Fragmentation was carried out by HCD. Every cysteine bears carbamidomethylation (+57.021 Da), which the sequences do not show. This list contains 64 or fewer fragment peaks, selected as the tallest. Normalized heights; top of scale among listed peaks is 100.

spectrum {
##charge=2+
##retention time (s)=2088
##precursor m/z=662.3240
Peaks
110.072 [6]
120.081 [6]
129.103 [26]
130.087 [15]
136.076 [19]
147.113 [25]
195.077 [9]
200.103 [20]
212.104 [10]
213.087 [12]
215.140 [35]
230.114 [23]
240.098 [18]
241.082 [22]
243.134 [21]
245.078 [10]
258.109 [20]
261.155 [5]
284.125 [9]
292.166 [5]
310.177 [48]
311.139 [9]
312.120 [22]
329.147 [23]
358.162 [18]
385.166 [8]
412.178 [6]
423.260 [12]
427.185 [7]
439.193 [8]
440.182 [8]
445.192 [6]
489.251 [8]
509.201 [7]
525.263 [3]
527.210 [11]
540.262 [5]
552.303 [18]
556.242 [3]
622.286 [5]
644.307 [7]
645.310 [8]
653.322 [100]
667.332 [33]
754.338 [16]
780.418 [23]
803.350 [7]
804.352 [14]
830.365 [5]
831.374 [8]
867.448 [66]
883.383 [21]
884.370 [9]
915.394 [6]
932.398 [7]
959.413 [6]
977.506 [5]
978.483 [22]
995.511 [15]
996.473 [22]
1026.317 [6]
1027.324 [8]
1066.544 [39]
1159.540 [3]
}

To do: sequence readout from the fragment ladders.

The precursor at m/z 662.3240, charge 2+, has a neutral mass of 1322.633 Da.

y ladder, read from the C-terminal end, beginning with water plus a proton (19.018):
y1 147.113: +128.095 = K
y2 310.177: +163.064 = Y
y3 423.260: +113.083 = L/I
y4 552.303: +129.043 = E
y5 667.332: +115.029 = D
y6 780.418: +113.086 = L/I
y7 867.448: +87.030 = S
y8 995.511: +128.063 = Q
y9 1066.544: +71.033 = A
Subtracting the last y ion from MH+: 257.10 = a mass that would fit A + W, or C(+57.02) + P, or E + Q

Take a proton (1.007) as the start and read the b series from the N-terminus:
b2 258.109: +257.102 = a mass that would fit A + W, or C(+57.02) + P, or E + Q
b3 329.147: +71.038 = A

What the steps support is (257.102 Da)AQSLDELYK; they leave the rest open. L is written for L/I.

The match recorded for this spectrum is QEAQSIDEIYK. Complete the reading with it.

The gap of 257.102 is QE, calculated 257.101.
Total: 1322.635 Da calculated, 1322.633 Da from the precursor.

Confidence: near certain
Matched peaks: y1-18 at 129.103, y1-17 at 130.087, imm. Y at 136.076, y1 at 147.113, int. AQ at 200.103, int. EI-28 at 215.140, a2 at 230.114, b2-18 at 240.098, b2-17 at 241.082, int. EI at 243.134, int. DE at 245.078, b2 at 258.109, y2-18 at 292.166, y2 at 310.177, b3-18 at 311.139, b3-17 at 312.120, b3 at 329.147, int. IDE at 358.162, y3 at 423.260, b4-18 at 439.193, b4-17 at 440.182, int. SIDE at 445.192, y8-18^2 at 489.251, y9-17^2 at 525.263, b5-17 at 527.210, y4 at 552.303, precursor-18^2 at 653.322, y5 at 667.332, b7-18 at 754.338, y6 at 780.418, y7 at 867.448, b8-18 at 883.383, b8-17 at 884.370, y8-18 at 977.506, y8-17 at 978.483, y8 at 995.511, b9-18 at 996.473, y9 at 1066.544, b10-18 at 1159.540